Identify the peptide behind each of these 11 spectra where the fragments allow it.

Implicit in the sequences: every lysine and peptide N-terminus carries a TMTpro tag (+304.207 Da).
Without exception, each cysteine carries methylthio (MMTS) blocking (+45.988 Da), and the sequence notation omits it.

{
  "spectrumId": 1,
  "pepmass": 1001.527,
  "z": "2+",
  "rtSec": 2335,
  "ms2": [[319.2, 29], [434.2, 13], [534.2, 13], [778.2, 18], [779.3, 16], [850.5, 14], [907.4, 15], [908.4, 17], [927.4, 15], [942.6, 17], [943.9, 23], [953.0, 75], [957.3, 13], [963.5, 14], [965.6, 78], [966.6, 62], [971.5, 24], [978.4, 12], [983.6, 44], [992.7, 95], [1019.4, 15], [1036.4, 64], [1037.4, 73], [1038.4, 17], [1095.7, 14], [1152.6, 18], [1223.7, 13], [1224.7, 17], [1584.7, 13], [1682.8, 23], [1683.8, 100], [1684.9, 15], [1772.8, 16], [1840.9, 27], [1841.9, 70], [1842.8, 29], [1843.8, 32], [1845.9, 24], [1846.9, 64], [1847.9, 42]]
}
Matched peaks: y3 = 319.2; y4 = 434.2; y7 = 778.2; b2 = 850.5; y8 = 907.4; b3 = 965.6; y9-NH3 = 1019.4; y9 = 1036.4; b5 = 1223.7; b9 = 1682.8
Leading candidate: LKDEETNEDSGR as its M+1 isotope 0.98

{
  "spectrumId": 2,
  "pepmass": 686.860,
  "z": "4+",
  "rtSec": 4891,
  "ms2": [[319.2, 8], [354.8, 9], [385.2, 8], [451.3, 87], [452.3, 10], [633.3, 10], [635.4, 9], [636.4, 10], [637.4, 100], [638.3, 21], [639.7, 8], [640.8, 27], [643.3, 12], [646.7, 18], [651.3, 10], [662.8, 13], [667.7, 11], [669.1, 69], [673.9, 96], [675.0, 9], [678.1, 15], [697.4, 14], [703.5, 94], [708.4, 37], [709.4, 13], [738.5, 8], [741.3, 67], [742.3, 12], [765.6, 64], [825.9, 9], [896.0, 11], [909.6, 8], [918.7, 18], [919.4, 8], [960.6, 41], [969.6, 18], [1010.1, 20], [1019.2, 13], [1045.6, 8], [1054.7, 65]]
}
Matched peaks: -
Leading candidate: unknown

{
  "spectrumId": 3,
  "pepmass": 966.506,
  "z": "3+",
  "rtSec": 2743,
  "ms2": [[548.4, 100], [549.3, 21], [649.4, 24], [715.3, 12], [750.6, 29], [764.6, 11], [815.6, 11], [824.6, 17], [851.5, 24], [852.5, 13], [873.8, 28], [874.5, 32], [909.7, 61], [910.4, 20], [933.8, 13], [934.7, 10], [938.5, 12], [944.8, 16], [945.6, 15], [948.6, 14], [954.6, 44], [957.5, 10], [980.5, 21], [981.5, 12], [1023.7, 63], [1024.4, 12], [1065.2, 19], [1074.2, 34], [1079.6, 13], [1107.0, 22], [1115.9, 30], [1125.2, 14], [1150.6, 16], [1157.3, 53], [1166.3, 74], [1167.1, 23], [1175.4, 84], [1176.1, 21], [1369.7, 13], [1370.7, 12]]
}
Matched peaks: y2 = 548.4; y3 = 649.4; y4 = 750.6; b13-H2O^2 = 815.6; b13^2 = 824.6; y5 = 851.5; y5+i = 852.5; b14^2 = 873.8; b15^2 = 909.7; y6 = 980.5; y6+i = 981.5; b17^2 = 1023.7; b18-H2O^2 = 1065.2; b18^2 = 1074.2; y7 = 1079.6; y8 = 1150.6; b20^2 = 1175.4
Leading candidate: NASMNTQHGTATEVAVETTTPK as its M+1 isotope 0.90

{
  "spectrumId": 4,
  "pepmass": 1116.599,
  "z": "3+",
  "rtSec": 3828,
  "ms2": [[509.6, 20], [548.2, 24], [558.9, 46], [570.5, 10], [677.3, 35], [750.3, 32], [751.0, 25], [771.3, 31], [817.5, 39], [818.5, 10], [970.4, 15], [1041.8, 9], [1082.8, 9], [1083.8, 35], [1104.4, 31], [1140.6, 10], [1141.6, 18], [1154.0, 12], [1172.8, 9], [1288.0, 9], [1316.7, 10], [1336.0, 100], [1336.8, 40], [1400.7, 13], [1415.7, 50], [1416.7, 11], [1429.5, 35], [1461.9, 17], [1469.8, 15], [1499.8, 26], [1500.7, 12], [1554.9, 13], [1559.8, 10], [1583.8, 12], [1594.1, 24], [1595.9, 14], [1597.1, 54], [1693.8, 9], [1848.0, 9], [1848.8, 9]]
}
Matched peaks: y9^2 = 509.6; b2 = 548.2; y10^2 = 558.9; y5 = 570.5; b3 = 677.3; y14^2 = 750.3; b6 = 970.4; y21^2 = 1104.4; b8 = 1140.6; y22^2 = 1154.0; y26^2 = 1336.0; y27^2 = 1400.7; y14 = 1499.8; y14+i = 1500.7; b15 = 1848.0; b15+i = 1848.8
Leading candidate: WGEPPVAVPAPQQADGNPDVPPPRPLQGR as its M+1 isotope 0.70 / WGEPPVAVPAPQ(+0.98)QADGNPDVPPPRPLQGR 0.05 / WGEPPVAVPAPQQ(+0.98)ADGNPDVPPPRPLQGR 0.05 / WGEPPVAVPAPQQADGN(+0.98)PDVPPPRPLQGR 0.05
A deamidated peptide is hard to tell from a heavier isotope of the unmodified one.

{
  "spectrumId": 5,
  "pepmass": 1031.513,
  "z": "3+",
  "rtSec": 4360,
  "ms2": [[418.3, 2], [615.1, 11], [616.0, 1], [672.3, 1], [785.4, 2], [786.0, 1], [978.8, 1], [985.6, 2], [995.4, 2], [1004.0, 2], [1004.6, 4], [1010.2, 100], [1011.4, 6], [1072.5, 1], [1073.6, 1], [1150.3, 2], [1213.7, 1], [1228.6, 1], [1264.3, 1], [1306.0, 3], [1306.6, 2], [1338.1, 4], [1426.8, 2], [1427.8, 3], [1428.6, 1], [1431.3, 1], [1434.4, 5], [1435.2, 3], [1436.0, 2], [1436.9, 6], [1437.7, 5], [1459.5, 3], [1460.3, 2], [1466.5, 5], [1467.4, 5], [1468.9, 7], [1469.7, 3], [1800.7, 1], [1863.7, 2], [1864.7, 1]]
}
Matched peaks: y10^2 = 615.1; b13^2 = 1010.2; b21^2 = 1459.5; b12 = 1863.7; b12+i = 1864.7
Leading candidate: IM(+15.99)TQCWQHQPEDRPNFAIILER as its M+1 isotope 0.80 / IMTQCW(+15.99)QHQPEDRPNFAIILER as its M+1 isotope 0.05
Too few site-determining ions to place the modification firmly.

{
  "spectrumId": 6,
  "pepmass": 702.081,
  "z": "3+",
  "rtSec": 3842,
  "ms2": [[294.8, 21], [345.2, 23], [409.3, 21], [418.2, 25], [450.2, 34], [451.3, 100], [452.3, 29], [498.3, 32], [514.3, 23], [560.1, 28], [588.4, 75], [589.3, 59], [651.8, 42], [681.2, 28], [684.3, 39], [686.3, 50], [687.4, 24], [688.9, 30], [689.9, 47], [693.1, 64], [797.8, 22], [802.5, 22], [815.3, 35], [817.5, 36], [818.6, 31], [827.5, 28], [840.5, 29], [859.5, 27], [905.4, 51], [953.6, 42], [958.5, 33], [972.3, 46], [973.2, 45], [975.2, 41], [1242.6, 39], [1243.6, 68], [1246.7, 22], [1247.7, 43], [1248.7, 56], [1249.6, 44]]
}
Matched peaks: y2^2 or b3^2 = 294.8; y3^2 = 345.2; y5^2 = 409.3; y1 = 451.3; y1+i = 452.3; b8-H2O^2 = 514.3; y2 or b3 = 588.4; y10^2 = 651.8; b5 = 802.5; y5 = 817.5; b14^2 = 827.5; b6 = 859.5; b7 = 958.5
Leading candidate: VLAVN(+0.98)GVSLEGATHK 0.85

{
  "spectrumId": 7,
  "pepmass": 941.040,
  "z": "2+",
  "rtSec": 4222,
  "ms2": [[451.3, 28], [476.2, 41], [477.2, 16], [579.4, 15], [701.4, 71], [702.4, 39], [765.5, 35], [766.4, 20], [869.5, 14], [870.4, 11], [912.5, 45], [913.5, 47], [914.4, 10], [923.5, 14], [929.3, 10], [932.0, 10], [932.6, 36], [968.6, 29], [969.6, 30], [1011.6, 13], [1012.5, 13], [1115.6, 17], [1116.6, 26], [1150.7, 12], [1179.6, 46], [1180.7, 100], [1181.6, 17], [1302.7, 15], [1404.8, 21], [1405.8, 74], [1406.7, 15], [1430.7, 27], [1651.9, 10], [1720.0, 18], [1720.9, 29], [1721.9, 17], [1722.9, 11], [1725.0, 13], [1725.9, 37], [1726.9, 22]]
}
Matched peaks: y1 = 451.3; b2 = 476.2; b2+i = 477.2; y2 = 579.4; b4 = 701.4; b4+i = 702.4; y3 = 765.5; y3+i = 766.4; b6 = 869.5; y4 = 912.5; b7 = 968.6; y5 = 1011.6; b8 = 1115.6; y7 = 1179.6; y9 = 1404.8
Leading candidate: GNPQPAVFWQK as its M+1 isotope 0.75 / GN(+0.98)PQPAVFWQK 0.15 / GNPQ(+0.98)PAVFWQK 0.05
A deamidated peptide is hard to tell from a heavier isotope of the unmodified one.

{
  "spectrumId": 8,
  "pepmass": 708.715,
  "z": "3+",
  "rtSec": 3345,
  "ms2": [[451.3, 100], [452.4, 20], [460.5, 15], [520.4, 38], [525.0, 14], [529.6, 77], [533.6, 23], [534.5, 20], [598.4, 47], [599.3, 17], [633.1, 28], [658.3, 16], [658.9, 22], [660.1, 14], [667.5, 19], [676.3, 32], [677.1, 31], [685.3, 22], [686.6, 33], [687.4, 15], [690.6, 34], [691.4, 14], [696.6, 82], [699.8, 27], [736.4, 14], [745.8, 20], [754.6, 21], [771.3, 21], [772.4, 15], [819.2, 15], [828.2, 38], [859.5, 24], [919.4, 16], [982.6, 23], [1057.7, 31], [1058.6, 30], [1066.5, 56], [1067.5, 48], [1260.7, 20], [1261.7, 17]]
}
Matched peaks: y1 = 451.3; y1+i = 452.4; b7^2 = 460.5; b8-H2O^2 = 525.0; y7^2 = 529.6; b8^2 = 533.6; y2 = 598.4; y2+i = 599.3; b10^2 = 633.1; b11-H2O^2 or y3-H2O = 667.5; b11^2 = 676.3; y3 = 685.3; y12^2 = 745.8; b13-H2O^2 or y4-H2O = 754.6; b14-H2O^2 = 828.2; y5 = 859.5; b7 = 919.4; y7 = 1057.7; b8 = 1066.5; b8+i = 1067.5
Leading candidate: LQSAGSAM(+15.99)PTSSSFK as its M+1 isotope 0.99

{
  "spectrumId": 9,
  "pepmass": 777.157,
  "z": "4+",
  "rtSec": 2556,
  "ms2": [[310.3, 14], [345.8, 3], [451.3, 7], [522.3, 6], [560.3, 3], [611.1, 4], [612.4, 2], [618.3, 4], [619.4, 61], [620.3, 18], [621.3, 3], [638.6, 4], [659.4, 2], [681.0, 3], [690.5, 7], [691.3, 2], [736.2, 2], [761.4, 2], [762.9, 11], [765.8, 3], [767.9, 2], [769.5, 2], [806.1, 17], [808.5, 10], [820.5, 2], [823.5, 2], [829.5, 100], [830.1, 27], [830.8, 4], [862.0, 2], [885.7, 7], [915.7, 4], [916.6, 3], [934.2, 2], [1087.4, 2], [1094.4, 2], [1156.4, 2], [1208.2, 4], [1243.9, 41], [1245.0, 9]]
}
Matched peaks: y3^2 = 310.3; y4^2 = 345.8; y1 = 451.3; y2 = 522.3; b5^2 = 612.4; y3 = 619.4; y3+i = 620.3; b6^2 = 681.0; y4 = 690.5; y4+i = 691.3; b15^3 = 762.9; b16^3 = 806.1; b17^3 = 829.5; b11^2 = 915.7; b16^2 = 1208.2; b17^2 = 1243.9
Leading candidate: M(+15.99)KLPEHPEGGEPEDDEAPAK as its M+1 isotope 0.90

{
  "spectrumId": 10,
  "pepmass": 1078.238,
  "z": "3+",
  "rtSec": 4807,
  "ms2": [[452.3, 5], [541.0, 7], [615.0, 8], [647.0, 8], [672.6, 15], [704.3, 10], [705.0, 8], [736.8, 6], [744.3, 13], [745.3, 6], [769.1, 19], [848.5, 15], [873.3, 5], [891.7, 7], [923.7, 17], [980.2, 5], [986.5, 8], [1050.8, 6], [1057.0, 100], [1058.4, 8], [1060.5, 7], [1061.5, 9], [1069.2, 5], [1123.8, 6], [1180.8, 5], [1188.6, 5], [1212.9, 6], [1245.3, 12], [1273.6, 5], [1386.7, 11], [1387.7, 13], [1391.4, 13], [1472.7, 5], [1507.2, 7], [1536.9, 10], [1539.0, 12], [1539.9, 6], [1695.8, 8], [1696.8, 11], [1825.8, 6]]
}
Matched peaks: b1 = 452.3; b4^2 = 541.0; b6^2 = 647.0; b7^2 = 704.3; y6 = 744.3; y6+i = 745.3; b8^2 = 769.1; y15^2 = 848.5; y7 = 873.3; b11^2 = 923.7; b12^2 = 980.2; y8 = 986.5; b15^2 = 1123.8; y11 = 1273.6; y12 = 1386.7; b8 = 1536.9; y15 = 1695.8
Leading candidate: M(+15.99)PVKPDDEPPDLSSIIEPITEER as its M+1 isotope 0.90

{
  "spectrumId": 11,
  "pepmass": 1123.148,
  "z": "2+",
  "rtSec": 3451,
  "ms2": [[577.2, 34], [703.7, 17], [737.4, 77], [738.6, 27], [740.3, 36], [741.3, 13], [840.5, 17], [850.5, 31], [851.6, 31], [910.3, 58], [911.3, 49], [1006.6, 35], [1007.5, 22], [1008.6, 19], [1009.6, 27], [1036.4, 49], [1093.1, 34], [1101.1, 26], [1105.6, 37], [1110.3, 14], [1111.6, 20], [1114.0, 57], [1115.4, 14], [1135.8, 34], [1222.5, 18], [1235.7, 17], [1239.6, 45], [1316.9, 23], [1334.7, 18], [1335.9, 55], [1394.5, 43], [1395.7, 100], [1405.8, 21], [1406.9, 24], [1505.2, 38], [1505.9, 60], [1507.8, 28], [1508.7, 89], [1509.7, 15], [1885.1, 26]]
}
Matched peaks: y5 = 577.2; b1 = 737.4; y6 = 740.3; y6+i = 741.3; b2 = 850.5; y8 = 910.3; b4 = 1006.6; b4+i = 1007.5; y9 = 1009.6; b14^2 = 1036.4; y10 = 1110.3; precursor-H2O^2 = 1114.0; b5 = 1135.8; y11-NH3 = 1222.5; y11 = 1239.6; b7 = 1335.9; y13 = 1395.7; b8 = 1406.9; b9 = 1505.9; y14 = 1508.7; y14+i = 1509.7; b12 = 1885.1
Leading candidate: KLGVQ(+0.98)TVAVYSEADR 0.70 / KLGVQTVAVYSEADR as its M+1 isotope 0.20
A deamidated peptide is hard to tell from a heavier isotope of the unmodified one.

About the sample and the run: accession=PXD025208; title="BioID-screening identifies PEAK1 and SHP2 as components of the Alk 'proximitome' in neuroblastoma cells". Organism(s): Homo sapiens. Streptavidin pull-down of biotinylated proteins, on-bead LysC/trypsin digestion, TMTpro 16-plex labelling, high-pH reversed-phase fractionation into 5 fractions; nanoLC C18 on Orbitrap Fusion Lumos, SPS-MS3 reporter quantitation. Proteolysis was carried out with trypsin. The measurements used Orbitrap Fusion Lumos as the mass spectrometer and CID for fragmentation. Low-resolution MS/MS; allow 0.5 m/z on fragment masses.